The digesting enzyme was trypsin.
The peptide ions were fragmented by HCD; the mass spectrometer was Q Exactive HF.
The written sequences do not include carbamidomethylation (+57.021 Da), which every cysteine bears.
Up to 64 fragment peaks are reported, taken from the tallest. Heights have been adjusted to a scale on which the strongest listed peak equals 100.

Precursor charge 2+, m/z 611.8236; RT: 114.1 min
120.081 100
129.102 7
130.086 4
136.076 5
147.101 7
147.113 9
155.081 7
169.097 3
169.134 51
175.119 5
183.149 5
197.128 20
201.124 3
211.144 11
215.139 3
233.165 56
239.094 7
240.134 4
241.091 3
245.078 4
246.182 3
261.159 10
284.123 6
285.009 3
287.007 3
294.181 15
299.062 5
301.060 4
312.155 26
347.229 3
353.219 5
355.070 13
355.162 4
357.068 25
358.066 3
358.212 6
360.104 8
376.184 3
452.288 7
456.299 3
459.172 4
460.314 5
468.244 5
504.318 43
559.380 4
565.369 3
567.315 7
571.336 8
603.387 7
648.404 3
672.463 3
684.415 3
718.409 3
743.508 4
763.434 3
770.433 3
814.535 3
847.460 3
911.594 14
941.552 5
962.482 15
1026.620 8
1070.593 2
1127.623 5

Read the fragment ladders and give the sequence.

Precursor m/z = 611.8236, charge = 2+, neutral mass = 1221.633 Da.

y series, C-terminal end first, starting from the mass of water plus a proton (19.018):
y1 147.113: +128.095 = K
y2 294.181: +147.068 = F
y4 504.318: +210.137 = tentatively L/I + P, order unknown
y5 603.387: +99.069 = V
y6 718.409: +115.022 = D
y7 847.460: +129.051 = E
y8 962.482: +115.022 = D
From the final y ion to the whole peptide (MH+): 260.16 = tentatively F + L/I, order unknown

b ladder, read from the N-terminal end, beginning with a proton (1.007):
b2 261.159: +260.152 = tentatively F + L/I, order unknown
b3 376.184: +115.025 = D

Result: [260.152]DEDV[210.137]FK, incomplete where a mass is shown.

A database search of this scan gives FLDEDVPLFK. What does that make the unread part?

Gap 260.152 -> FL (260.152)
Gap 210.137 -> PL (210.137)
Whole peptide: calculated 1221.628 Da, measured 1221.633.

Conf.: firm, 99%
Fragment assignments: y1 = 147.113; y2 = 294.181; y4 = 504.318; y5 = 603.387; y6 = 718.409; y7 = 847.460; y8 = 962.482; b2 = 261.159; b3 = 376.184; y1-H2O = 129.102; y1-NH3 = 130.086; a2 = 233.165; internal VP-CO = 169.134; internal PL-CO = 183.149; internal VP = 197.128; internal PL = 211.144; internal DE = 245.078; internal DVP = 312.155; internal PLF = 358.212; internal DED = 360.104; internal DEDV = 459.172; imm(F) = 120.081